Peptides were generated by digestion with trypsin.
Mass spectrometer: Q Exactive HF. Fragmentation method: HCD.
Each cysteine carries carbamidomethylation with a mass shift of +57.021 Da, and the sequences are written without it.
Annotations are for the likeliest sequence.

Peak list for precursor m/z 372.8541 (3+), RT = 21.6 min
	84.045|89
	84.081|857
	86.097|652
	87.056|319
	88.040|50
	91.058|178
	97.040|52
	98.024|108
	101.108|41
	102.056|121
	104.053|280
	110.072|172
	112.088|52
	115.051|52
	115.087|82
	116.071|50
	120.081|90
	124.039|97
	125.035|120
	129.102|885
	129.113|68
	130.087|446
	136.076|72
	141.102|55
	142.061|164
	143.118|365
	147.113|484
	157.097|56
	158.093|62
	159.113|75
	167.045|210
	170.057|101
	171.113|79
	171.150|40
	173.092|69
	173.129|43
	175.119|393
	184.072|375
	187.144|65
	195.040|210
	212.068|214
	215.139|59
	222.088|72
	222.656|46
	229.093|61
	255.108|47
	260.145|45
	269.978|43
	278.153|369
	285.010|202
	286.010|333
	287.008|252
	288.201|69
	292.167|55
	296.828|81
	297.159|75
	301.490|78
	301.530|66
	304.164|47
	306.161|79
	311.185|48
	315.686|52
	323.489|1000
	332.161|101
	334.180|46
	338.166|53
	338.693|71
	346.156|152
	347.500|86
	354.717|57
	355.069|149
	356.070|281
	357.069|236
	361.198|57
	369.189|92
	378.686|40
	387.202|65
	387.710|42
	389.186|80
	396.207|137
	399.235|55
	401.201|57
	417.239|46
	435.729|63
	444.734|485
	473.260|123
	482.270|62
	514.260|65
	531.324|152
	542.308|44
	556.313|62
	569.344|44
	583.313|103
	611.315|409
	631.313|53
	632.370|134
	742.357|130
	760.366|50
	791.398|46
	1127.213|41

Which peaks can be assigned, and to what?
147.11 → y1
278.15 → y2
338.69 → y5^2
791.40 → y6
396.21 → y6^2
444.73 → y7^2
229.09 → b2
129.10 → y1-H2O
130.09 → y1-NH3
260.15 → y2-H2O
389.19 → y3-H2O
387.20 → y6-H2O^2
435.73 → y7-H2O^2
212.07 → b2-NH3
87.06 → a1
369.19 → internal PDR
399.24 → internal RLE
482.27 → internal PDRL
514.26 → internal DRLE
611.32 → internal PDRLE
742.36 → internal PDRLEM
84.05 → immonium E-H2O
84.08 → immonium K-NH3
86.10 → immonium L/I
88.04 → immonium D
101.11 → immonium K
102.06 → immonium E
104.05 → immonium M
112.09 → immonium R-NH3
129.11 → immonium R

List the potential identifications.
NNPDRLEMK
How sure: 99%

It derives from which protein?
Large ribosomal subunit protein bL33 (rpmG, A0ABY6I9W2), residues 30 to 38.

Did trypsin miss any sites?
Missed sites: 1, after R5.

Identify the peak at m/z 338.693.
Peak m/z 338.693 -> y5^2: the last 5 residues (RLEMK), charge 2+.